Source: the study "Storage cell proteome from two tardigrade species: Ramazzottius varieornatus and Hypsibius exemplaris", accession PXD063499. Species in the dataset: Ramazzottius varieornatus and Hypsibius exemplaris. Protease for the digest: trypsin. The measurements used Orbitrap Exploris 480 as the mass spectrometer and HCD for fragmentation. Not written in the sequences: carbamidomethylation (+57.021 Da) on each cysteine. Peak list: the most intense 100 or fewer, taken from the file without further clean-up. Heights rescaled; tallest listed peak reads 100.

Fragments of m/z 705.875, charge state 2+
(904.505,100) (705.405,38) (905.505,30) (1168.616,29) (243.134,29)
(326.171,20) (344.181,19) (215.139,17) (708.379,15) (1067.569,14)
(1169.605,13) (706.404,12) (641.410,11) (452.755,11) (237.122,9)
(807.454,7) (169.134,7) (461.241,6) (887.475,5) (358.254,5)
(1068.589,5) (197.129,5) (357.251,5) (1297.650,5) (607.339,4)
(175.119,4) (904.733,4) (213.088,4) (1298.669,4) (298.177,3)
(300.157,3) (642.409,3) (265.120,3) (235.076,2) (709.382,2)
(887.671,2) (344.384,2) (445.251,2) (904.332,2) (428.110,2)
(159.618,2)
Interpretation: IETYPVTFVWR 99%
Mods: none; Calculated monoisotopic mass: 1409.7343 Da; Matched intensity: 74%; Bonds covered: 8 of 10; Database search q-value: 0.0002; Taxon: Ramazzottius varieornatus; Observed mass: 1409.735 Da
Interpreted peaks: 175.119 y1 | 607.339 y4 | 708.379 y5 | 807.454 y6 | 904.505 y7 | 452.755 y7++ | 1067.569 y8 | 1168.616 y9 | 1297.650 y10 | 243.134 b2 | 344.181 b3 | 887.475 y7-NH3 | 326.171 b3-H2O | 215.139 a2 | 169.134 PV-CO internal | 197.129 PV internal | 237.122 TY-CO internal | 265.120 TY internal | 298.177 PVT internal | 461.241 TYPV internal | 709.382 y5 M+1 | 905.505 y7 M+1